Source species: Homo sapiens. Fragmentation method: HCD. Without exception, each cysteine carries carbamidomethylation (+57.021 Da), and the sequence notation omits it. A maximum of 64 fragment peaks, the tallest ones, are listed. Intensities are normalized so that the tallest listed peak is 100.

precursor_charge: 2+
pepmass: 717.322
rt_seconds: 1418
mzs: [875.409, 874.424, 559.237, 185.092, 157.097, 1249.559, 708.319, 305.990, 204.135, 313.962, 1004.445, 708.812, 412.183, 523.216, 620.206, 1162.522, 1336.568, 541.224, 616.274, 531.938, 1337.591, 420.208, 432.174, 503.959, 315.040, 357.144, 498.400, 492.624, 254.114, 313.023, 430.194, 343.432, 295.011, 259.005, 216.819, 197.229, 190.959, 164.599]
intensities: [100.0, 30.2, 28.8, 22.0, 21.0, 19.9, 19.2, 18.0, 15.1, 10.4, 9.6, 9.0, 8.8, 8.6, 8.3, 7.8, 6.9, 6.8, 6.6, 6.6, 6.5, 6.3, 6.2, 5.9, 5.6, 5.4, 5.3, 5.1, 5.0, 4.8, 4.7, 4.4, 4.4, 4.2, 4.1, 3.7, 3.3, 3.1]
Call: PSSGTEPSAAESQ[Deamidated]GK
Reliability: confident, 99%
Formula: C57H92N16O27 | Theoretical neutral mass: 1432.6318 Da | Intensity explained: 66% | From protein: Reticulon-1 (RTN1, Q16799) | Taxon: Homo sapiens | Order not fixed by the main ion series: G4-T5, P7-E11, S12-Q13, G14-K15
What each peak is:
875.41 y9
559.24 b6
185.09 b2
157.10 a2
1249.56 y13
708.32 precursor-H2O^2+
204.14 y2
1004.45 y10
708.81 precursor-NH3^2+
412.18 b5-H2O
1162.52 y12
1336.57 y14
541.22 b6-H2O
616.27 y13-H2O^2+
420.21 y4
254.11 b3-H2O
430.19 b5